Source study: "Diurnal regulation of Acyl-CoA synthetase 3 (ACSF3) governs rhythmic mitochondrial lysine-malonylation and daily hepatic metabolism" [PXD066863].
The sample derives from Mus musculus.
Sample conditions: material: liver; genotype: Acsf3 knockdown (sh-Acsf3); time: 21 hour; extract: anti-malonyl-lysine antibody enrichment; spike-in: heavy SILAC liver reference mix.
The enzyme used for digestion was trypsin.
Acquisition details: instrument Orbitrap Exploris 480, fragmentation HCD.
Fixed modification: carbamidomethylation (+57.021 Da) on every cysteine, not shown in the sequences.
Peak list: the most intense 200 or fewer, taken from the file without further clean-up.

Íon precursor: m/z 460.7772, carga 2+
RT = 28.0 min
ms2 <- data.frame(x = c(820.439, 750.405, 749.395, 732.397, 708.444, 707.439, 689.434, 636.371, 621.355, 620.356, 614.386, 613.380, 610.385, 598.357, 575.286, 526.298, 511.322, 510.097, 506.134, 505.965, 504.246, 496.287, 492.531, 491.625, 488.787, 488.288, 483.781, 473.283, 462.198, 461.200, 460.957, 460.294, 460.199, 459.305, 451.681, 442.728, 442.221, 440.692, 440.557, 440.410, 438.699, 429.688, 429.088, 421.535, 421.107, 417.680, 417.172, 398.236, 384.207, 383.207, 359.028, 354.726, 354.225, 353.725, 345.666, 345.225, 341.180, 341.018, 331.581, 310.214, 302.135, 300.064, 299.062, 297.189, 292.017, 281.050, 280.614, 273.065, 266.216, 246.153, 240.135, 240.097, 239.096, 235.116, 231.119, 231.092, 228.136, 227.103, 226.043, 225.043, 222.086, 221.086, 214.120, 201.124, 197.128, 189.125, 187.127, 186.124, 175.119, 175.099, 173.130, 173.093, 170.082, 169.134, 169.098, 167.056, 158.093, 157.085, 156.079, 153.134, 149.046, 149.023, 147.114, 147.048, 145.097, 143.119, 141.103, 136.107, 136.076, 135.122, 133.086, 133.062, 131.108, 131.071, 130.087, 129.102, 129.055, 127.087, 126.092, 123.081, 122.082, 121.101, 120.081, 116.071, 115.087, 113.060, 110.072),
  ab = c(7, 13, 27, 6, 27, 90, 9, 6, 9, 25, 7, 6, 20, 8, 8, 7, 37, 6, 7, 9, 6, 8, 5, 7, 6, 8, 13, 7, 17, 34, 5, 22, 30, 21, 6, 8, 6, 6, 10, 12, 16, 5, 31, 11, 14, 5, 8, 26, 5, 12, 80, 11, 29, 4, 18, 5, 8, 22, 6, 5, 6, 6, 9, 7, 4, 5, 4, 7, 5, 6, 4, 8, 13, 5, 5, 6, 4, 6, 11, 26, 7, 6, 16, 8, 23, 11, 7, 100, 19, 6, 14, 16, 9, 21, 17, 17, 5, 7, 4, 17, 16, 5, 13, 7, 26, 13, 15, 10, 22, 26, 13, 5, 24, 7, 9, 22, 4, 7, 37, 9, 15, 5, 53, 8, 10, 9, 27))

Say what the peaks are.
a2 186.124, y7 707.439, y5 511.322, y7(2+) 354.225, y7 M+1 708.444, y4 398.236, y1-18 135.122, y6 610.385, y1 153.134, b2 214.120, y7(2+) M+1 354.726, y1-17 136.107, y7-18 689.434, a2 M+1 187.127, y3 297.189, int. PVI 310.214

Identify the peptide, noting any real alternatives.
NVPVITGSK(+6)
Probability: 99%
Not ruled out: none close